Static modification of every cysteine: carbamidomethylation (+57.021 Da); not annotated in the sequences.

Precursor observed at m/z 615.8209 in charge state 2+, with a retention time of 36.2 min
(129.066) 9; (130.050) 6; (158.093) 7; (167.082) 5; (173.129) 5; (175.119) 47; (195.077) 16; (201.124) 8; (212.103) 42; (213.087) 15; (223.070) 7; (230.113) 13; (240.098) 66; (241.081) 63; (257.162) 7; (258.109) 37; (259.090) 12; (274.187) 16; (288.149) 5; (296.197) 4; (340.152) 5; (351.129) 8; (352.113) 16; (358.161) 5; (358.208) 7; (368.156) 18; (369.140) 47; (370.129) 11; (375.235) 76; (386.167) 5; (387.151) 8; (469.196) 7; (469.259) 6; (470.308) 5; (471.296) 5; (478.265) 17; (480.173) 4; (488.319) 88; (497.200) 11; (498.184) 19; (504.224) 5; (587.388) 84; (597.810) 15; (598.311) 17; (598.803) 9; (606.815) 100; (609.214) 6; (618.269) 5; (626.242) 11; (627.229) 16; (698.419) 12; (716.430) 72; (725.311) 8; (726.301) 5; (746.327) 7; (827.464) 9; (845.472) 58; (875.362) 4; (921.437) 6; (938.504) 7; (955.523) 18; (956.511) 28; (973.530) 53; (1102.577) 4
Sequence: QEQEEVITVR
Reliability: near certain
Mods: none | Protein's organism: Homo sapiens | Neutral mass: 1229.627 Da
Assigned peaks:
| m/z | ion |
|---|---|
| 158.093 | y1-NH3+ |
| 173.129 | int TV-CO |
| 175.119 | y1+ |
| 201.124 | int TV |
| 230.113 | a2+ |
| 240.098 | b2-H2O+ |
| 241.081 | b2-NH3+ |
| 257.162 | y2-NH3+ |
| 258.109 | b2+ |
| 259.090 | int EE |
| 274.187 | y2+ |
| 340.152 | int EEV-H2O |
| 358.161 | int EEV |
| 358.208 | y3-NH3+ |
| 368.156 | b3-H2O+ |
| 369.140 | b3-NH3+ |
| 375.235 | y3+ |
| 386.167 | b3+ |
| 387.151 | int EQE |
| 470.308 | y4-H2O+ |
| 471.296 | y4-NH3+ |
| 478.265 | y8-H2O++ |
| 488.319 | y4+ |
| 497.200 | b4-H2O+ |
| 498.184 | b4-NH3+ |
| 587.388 | y5+ |
| 606.815 | p-H2O++ |
| 626.242 | b5-H2O+ |
| 627.229 | b5-NH3+ |
| 698.419 | y6-H2O+ |
| 716.430 | y6+ |
| 725.311 | b6-H2O+ |
| 726.301 | b6-NH3+ |
| 827.464 | y7-H2O+ |
| 845.472 | y7+ |
| 955.523 | y8-H2O+ |
| 956.511 | y8-NH3+ |
| 973.530 | y8+ |
| 1102.577 | y9+ |

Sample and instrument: The sample originates from Homo sapiens. Ion dissociation was performed by HCD.